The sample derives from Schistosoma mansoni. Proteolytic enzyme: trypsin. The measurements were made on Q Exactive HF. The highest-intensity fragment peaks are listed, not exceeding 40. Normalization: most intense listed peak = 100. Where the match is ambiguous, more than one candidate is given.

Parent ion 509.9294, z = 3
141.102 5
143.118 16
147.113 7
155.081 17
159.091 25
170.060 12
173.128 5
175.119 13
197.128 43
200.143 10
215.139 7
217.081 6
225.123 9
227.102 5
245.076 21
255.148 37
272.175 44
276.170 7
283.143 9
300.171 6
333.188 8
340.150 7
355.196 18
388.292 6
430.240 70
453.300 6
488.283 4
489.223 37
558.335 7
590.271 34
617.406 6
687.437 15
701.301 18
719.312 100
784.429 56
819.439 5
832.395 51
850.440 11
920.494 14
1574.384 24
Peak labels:
175.119 → y1
197.128 → a2
225.123 → b2
333.188 → y3
340.150 → b3
355.196 → internal KPE
430.240 → y4
558.335 → y5
784.429 → y7
Candidates, best first:
* [Gln->pyro-Glu]-QIDEFKPEKPASR | secure
PTMs: cyclisation to pyroglutamate on the N-terminus
Formula: C68H106N18O22
Calculated mass: 1526.7729 Da
Intensity explained: 29%
Taxon: Schistosoma mansoni
Order taken from the database: Q1-I2, E4-K6, P7-E8, A11-S12
Likely co-fragmented peptide: WLETPC[Carbamidomethyl]GR [z=2] - b2 300.171, y4 489.223, y5 590.271, y6 719.312, y7 832.395